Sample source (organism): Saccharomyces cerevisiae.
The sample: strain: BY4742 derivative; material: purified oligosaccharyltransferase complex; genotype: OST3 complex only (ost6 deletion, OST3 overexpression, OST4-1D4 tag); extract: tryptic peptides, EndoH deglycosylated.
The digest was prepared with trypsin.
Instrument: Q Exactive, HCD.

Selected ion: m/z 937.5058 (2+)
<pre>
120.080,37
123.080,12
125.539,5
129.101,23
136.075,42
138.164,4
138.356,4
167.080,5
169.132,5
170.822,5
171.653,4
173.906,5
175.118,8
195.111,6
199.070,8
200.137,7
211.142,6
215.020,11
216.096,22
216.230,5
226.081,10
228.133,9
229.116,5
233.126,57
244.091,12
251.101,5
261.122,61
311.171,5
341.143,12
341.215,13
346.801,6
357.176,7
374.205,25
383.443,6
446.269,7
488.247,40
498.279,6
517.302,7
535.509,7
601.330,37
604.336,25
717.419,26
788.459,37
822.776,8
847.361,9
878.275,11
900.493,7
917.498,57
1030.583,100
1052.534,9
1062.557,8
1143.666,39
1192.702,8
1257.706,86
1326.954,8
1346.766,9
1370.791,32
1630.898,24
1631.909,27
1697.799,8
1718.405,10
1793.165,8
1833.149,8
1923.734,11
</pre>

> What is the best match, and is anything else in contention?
{"NEPYINILEALSATGLR": "99%"}

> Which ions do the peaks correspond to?
175.118: y1+
446.269: y4+
517.302: y5+
604.336: y6+
717.419: y7+
788.459: y8+
917.498: y9+
1030.583: y10+
1143.666: y11+
1257.706: y12+
1370.791: y13+
1630.898: y15+
244.091: b2+
341.143: b3+
226.081: b2-H2O+
216.096: a2+
200.137: int IN-CO
228.133: int IN
233.126: int PY-CO
261.122: int PY
341.215: int INI
374.205: int PYI
488.247: int PYIN
601.330: int PYINI
136.075: Y immonium
1631.909: y15+ M+1

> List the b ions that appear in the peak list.
b2 and b3.

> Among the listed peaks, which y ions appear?
y1, y4, y5, y6, y7, y8, y9, y10, y11, y12, y13 and y15.

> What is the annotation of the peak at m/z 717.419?
Assignment for m/z 717.419: y7+, i.e. the last 7 residues (LSATGLR), charge 1+.